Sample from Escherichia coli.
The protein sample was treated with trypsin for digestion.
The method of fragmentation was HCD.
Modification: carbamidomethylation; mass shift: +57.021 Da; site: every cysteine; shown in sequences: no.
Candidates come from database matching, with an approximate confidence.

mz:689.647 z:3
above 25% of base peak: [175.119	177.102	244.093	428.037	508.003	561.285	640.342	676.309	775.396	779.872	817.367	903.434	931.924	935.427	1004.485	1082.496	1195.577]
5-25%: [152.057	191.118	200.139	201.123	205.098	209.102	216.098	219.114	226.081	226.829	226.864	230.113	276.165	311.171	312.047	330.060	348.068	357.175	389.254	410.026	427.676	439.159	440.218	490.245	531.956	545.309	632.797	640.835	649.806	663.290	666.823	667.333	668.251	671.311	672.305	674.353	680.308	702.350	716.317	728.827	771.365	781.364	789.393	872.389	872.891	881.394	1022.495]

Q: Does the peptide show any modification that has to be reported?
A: None.

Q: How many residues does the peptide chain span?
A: Number of residues: 17.

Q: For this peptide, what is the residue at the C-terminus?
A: R (arginine).

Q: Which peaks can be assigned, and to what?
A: y1 (175.119), y4 (545.309), y5 (674.353), y6 (775.396), y7 (935.427), y8 (1082.496), y9 (1195.577), y10²⁺ (666.823), y11²⁺ (702.350), y13²⁺ (817.367), y14²⁺ (881.394), y15²⁺ (931.924), b2 (205.098), y14-H2O²⁺ (872.389), y14-NH3²⁺ (872.891), b8-H2O²⁺ (427.676), a2 (177.102), int. DDAH (439.159)

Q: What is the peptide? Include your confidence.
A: GFTQDDAHIFCTEEQIR (firm)

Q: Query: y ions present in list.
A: y1, y4, y5, y6, y7, y8, y9, y10, y11, y13, y14 and y15.

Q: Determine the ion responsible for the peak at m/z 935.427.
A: For m/z 935.427, the assignment is y7: the last 7 residues (CTEEQIR), charge 1+.

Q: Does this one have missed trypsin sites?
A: No, none.

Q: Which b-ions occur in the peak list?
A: b2.